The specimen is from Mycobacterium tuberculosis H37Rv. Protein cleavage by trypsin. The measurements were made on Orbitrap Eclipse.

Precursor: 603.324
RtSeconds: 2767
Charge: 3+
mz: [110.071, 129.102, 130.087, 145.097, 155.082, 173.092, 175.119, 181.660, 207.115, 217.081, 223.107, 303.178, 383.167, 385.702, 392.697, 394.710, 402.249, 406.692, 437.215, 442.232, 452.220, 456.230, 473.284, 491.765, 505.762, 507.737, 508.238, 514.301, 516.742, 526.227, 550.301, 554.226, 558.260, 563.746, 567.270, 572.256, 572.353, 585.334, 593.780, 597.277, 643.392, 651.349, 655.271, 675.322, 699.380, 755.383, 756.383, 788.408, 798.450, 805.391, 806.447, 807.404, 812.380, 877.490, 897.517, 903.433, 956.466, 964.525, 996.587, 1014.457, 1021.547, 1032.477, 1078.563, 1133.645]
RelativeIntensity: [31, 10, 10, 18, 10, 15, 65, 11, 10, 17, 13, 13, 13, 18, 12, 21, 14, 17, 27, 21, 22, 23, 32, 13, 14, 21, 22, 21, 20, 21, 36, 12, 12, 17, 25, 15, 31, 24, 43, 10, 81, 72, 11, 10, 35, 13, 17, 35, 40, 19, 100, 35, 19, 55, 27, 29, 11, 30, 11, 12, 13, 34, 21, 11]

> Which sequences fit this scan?
TDAIHHHVVVNAPIER
Estimated confidence: secure, 99%

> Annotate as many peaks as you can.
{"110.071": "Imm-H", "175.119": "y1", "217.081": "b2", "406.692": "b7^2+", "456.230": "b8^2+", "505.762": "b9^2+", "514.301": "y4", "585.334": "y5", "675.322": "b6", "699.380": "y6", "798.450": "y7", "812.380": "b7", "897.517": "y8", "996.587": "y9", "1133.645": "y10"}
Apparently also in the isolation window: ATEDHTIFDR/2 at m/z 602.78, with b2 173.092, y3 437.215, y4 550.301, y5 651.349, b6 655.271, y6 788.408, y7 903.433, y8 1032.477